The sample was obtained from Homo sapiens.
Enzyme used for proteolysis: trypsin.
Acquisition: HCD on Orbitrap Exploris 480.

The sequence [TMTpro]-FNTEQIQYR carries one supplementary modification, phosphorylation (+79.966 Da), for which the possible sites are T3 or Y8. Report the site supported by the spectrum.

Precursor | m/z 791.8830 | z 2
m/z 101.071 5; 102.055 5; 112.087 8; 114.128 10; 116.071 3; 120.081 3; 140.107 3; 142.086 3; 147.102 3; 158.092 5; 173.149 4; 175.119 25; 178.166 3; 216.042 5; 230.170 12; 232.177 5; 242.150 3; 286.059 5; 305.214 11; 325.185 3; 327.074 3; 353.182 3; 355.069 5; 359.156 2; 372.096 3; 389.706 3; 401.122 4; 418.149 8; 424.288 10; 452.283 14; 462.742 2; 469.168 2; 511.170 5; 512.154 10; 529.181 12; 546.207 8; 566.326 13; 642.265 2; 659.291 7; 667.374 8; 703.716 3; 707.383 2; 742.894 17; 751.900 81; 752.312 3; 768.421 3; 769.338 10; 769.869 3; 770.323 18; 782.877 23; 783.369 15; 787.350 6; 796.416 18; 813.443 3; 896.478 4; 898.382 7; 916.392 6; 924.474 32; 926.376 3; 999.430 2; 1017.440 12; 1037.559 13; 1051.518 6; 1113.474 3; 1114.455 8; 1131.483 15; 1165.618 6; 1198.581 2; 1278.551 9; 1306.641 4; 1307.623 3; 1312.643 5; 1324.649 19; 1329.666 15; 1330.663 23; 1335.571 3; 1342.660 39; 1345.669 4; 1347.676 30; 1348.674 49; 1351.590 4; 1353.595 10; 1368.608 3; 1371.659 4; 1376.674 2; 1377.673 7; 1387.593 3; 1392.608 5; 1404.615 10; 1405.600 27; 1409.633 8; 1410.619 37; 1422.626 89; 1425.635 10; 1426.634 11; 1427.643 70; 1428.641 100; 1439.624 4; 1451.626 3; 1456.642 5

A modification at Y8 accounts for b4+ at 796.416, b5+ at 924.474 and b6+ at 1037.559, whereas one at T3 does not. The residue carrying it is Y8: [TMTpro]-FNTEQIQY[Phospho]R.

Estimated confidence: confident
Ions assigned:
- 101.071: immonium Q
- 102.055: immonium E
- 112.087: immonium R-NH3
- 120.081: immonium F
- 158.092: y1-NH3+
- 175.119: y1+
- 216.042: immonium Y(ph)
- 305.214: tag ion
- 359.156: int(TEQ)
- 401.122: y2-NH3+
- 418.149: y2+
- 424.288: a1+
- 452.283: b1+
- 529.181: y3-NH3+
- 546.207: y3+
- 566.326: b2+
- 642.265: y4-NH3+
- 659.291: y4+
- 667.374: b3+
- 742.894: parent-H3PO4++
- 768.421: a4+
- 770.323: y5-NH3+
- 782.877: parent-H2O++
- 783.369: parent-NH3++
- 787.350: y5+
- 796.416: b4+
- 896.478: a5+
- 898.382: y6-H2O+
- 916.392: y6+
- 924.474: b5+
- 999.430: y7-H2O+
- 1017.440: y7+
- 1037.559: b6+
- 1113.474: y8-H2O+
- 1114.455: y8-NH3+
- 1131.483: y8+
- 1165.618: b7+